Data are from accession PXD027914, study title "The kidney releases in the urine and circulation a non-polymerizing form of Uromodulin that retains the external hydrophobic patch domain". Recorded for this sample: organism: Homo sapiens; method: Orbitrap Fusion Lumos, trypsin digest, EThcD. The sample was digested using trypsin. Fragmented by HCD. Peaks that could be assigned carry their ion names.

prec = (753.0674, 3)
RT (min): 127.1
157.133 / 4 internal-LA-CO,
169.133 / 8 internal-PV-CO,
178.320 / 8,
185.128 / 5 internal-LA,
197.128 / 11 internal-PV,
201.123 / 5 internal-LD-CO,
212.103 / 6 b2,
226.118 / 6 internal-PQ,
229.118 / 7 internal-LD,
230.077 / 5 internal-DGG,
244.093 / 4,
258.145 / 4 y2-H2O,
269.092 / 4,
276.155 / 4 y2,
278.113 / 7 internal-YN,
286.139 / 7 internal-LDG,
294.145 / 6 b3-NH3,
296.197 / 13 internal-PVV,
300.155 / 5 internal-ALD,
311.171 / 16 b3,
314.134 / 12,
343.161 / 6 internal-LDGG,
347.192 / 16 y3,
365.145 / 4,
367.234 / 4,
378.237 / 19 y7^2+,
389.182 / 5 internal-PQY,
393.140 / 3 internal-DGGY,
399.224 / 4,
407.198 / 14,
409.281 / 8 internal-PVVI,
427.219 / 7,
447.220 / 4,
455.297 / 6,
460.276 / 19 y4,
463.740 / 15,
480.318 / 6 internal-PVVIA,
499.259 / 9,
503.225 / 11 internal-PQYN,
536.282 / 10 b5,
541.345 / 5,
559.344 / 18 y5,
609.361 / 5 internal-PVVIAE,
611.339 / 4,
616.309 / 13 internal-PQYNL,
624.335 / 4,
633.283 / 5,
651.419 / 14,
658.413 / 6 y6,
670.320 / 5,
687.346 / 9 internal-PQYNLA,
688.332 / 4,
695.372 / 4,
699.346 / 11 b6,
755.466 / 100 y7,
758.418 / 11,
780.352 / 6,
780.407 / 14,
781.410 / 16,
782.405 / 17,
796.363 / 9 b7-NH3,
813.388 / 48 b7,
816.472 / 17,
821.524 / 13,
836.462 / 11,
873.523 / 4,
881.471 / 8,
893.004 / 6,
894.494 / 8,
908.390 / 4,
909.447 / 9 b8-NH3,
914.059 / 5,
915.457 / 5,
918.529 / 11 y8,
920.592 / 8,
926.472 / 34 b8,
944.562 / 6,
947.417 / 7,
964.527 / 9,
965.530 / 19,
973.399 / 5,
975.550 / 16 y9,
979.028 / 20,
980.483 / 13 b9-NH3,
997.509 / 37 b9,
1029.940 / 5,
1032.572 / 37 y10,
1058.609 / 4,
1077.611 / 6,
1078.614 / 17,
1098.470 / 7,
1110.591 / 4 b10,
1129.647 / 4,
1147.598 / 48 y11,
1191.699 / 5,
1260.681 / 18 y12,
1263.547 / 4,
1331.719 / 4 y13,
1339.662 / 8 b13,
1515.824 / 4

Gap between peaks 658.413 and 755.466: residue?
The distance between the peaks is 97.053, which fits the residue mass of proline (P), 97.053.

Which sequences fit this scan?
NPVPQYNLALDGGYPVVIAEK, very high